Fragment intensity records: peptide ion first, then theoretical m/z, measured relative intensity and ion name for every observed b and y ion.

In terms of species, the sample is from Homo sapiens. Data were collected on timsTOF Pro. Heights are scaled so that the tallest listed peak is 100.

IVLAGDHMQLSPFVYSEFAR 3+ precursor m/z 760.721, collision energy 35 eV
x = 393.224 intensity = 34 id = y3
x = 522.267 intensity = 27 id = y4
x = 539.789 intensity = 25 id = b10²⁺
x = 558.280 intensity = 100 id = y9²⁺
x = 569.329 intensity = 22 id = b6
x = 583.305 intensity = 7 id = b11²⁺
x = 601.796 intensity = 49 id = y10²⁺
x = 609.299 intensity = 50 id = y5
x = 631.832 intensity = 47 id = b12²⁺
x = 705.366 intensity = 51 id = b13²⁺
x = 772.362 intensity = 55 id = y6
x = 871.431 intensity = 20 id = y7
x = 942.441 intensity = 20 id = y16²⁺
x = 965.487 intensity = 30 id = b9
x = 977.959 intensity = 60 id = y17²⁺
x = 1018.499 intensity = 25 id = y8
x = 1034.501 intensity = 58 id = y18²⁺
x = 1053.522 intensity = 23 id = b19²⁺
x = 1078.571 intensity = 16 id = b10
x = 1084.036 intensity = 25 id = y19²⁺
x = 1115.552 intensity = 27 id = y9
x = 1165.603 intensity = 10 id = b11
x = 1202.584 intensity = 24 id = y10
x = 1315.668 intensity = 14 id = y11

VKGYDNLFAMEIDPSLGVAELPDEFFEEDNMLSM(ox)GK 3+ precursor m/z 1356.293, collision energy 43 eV
x = 438.202 intensity = 74 id = y4
x = 551.286 intensity = 56 id = y5
x = 677.325 intensity = 44 id = b6
x = 682.326 intensity = 60 id = y6
x = 790.409 intensity = 73 id = b7
x = 902.874 intensity = 63 id = y15²⁺
x = 911.396 intensity = 40 id = y8
x = 975.487 intensity = 64 id = b18²⁺
x = 1008.515 intensity = 100 id = b9
x = 1040.439 intensity = 50 id = y9
x = 1075.527 intensity = 49 id = b20²⁺
x = 1132.069 intensity = 48 id = b21²⁺
x = 1137.501 intensity = 98 id = y20²⁺
x = 1139.555 intensity = 62 id = b10
x = 1316.550 intensity = 29 id = y11
x = 1496.709 intensity = 56 id = b13

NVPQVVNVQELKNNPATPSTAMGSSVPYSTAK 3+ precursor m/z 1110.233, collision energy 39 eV
x = 637.367 intensity = 49 id = b6
x = 666.346 intensity = 100 id = y6
x = 742.359 intensity = 78 id = y15²⁺
x = 788.926 intensity = 54 id = b14²⁺
x = 850.478 intensity = 50 id = b8
x = 923.495 intensity = 78 id = b17²⁺
x = 1111.560 intensity = 96 id = y22²⁺
x = 1240.110 intensity = 41 id = y24²⁺
x = 1346.666 intensity = 69 id = y26²⁺
x = 1348.758 intensity = 7 id = b12
x = 1396.200 intensity = 46 id = y27²⁺
x = 1462.234 intensity = 7 id = b28²⁺

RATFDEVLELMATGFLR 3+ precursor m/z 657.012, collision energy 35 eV
x = 288.203 intensity = 48 id = y2
x = 329.193 intensity = 25 id = b3
x = 410.203 intensity = 47 id = b7²⁺
x = 435.271 intensity = 43 id = y3
x = 492.293 intensity = 45 id = y4
x = 587.809 intensity = 51 id = b10²⁺
x = 591.289 intensity = 47 id = b5
x = 593.341 intensity = 100 id = y5
x = 653.329 intensity = 55 id = b11²⁺
x = 664.378 intensity = 27 id = y6
x = 688.848 intensity = 19 id = b12²⁺
x = 720.331 intensity = 53 id = b6
x = 795.418 intensity = 41 id = y7
x = 819.400 intensity = 52 id = b7
x = 908.502 intensity = 13 id = y8
x = 932.484 intensity = 26 id = b8
x = 1037.545 intensity = 31 id = y9
x = 1061.526 intensity = 45 id = b9
x = 1150.629 intensity = 29 id = y10
x = 1174.610 intensity = 62 id = b10

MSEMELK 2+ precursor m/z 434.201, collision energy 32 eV
x = 260.197 intensity = 87 id = y2
x = 348.122 intensity = 76 id = b3
x = 389.239 intensity = 25 id = y3
x = 520.280 intensity = 73 id = y4
x = 649.323 intensity = 51 id = y5
x = 736.355 intensity = 100 id = y6

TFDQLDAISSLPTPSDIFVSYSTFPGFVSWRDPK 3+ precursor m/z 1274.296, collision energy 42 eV
x = 515.294 intensity = 53 id = y4
x = 605.293 intensity = 92 id = b5
x = 720.320 intensity = 100 id = b6
x = 904.441 intensity = 51 id = b8
x = 1078.505 intensity = 44 id = b10
x = 1191.589 intensity = 8 id = b11
x = 1335.684 intensity = 53 id = y11

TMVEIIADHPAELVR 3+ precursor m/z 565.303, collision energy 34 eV
x = 342.706 intensity = 85 id = y6²⁺
x = 504.267 intensity = 100 id = y9²⁺
x = 587.351 intensity = 84 id = y5
x = 617.351 intensity = 82 id = y11²⁺
x = 681.872 intensity = 95 id = y12²⁺
x = 684.404 intensity = 94 id = y6
x = 821.463 intensity = 73 id = y7
x = 1007.527 intensity = 69 id = y9
x = 1120.611 intensity = 23 id = y10

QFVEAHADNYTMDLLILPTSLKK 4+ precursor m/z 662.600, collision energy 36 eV
x = 475.324 intensity = 83 id = y4
x = 506.728 intensity = 86 id = b9²⁺
x = 638.783 intensity = 87 id = b11²⁺
x = 673.424 intensity = 82 id = y6
x = 712.341 intensity = 27 id = b6
x = 761.817 intensity = 92 id = b13²⁺
x = 786.508 intensity = 53 id = y7
x = 898.405 intensity = 45 id = b8
x = 899.592 intensity = 55 id = y8
x = 1012.448 intensity = 34 id = b9
x = 1012.677 intensity = 32 id = y9
x = 1175.512 intensity = 22 id = b10
x = 1186.630 intensity = 10 id = y21²⁺
x = 1240.787 intensity = 100 id = y11

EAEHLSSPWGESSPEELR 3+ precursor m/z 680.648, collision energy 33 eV
x = 519.238 intensity = 71 id = b9²⁺
x = 546.288 intensity = 61 id = y4
x = 643.341 intensity = 40 id = y5
x = 667.305 intensity = 86 id = b6
x = 730.373 intensity = 37 id = y6
x = 730.836 intensity = 100 id = y13²⁺
x = 817.405 intensity = 65 id = y7
x = 1003.469 intensity = 43 id = y9
x = 1037.469 intensity = 17 id = b9
x = 1189.548 intensity = 51 id = y10
x = 1494.650 intensity = 26 id = b14

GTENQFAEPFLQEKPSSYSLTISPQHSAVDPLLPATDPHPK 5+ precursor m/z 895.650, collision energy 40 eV
x = 431.725 intensity = 100 id = y8²⁺
x = 478.277 intensity = 30 id = y4
x = 677.289 intensity = 19 id = b6
x = 694.352 intensity = 22 id = y6
x = 748.326 intensity = 28 id = b7
x = 765.389 intensity = 19 id = y7
x = 862.442 intensity = 42 id = y8
x = 960.502 intensity = 52 id = y18²⁺
x = 975.526 intensity = 40 id = y9
x = 1070.995 intensity = 34 id = b19²⁺
x = 1111.084 intensity = 46 id = y21²⁺

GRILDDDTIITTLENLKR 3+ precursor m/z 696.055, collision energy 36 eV
x = 555.325 intensity = 99 id = b5
x = 659.383 intensity = 55 id = y5
x = 772.468 intensity = 88 id = y6
x = 873.515 intensity = 70 id = y7
x = 886.427 intensity = 100 id = b8
x = 974.563 intensity = 11 id = y8
x = 999.511 intensity = 37 id = b9
x = 1087.647 intensity = 62 id = y9
x = 1112.595 intensity = 32 id = b10

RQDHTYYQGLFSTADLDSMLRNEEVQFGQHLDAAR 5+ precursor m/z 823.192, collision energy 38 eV
x = 507.759 intensity = 97 id = y9²⁺
x = 545.304 intensity = 60 id = y5
x = 546.747 intensity = 63 id = b8²⁺
x = 575.257 intensity = 100 id = b9²⁺
x = 801.364 intensity = 49 id = b6
x = 810.422 intensity = 27 id = y7
x = 1007.500 intensity = 85 id = y17²⁺
x = 1142.570 intensity = 28 id = y10

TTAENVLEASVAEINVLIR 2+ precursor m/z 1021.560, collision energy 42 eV
x = 401.287 intensity = 87 id = y3
x = 614.398 intensity = 79 id = y5
x = 616.294 intensity = 100 id = b6
x = 729.378 intensity = 56 id = b7
x = 927.562 intensity = 83 id = y8
x = 1313.742 intensity = 43 id = y12
x = 1315.638 intensity = 61 id = b13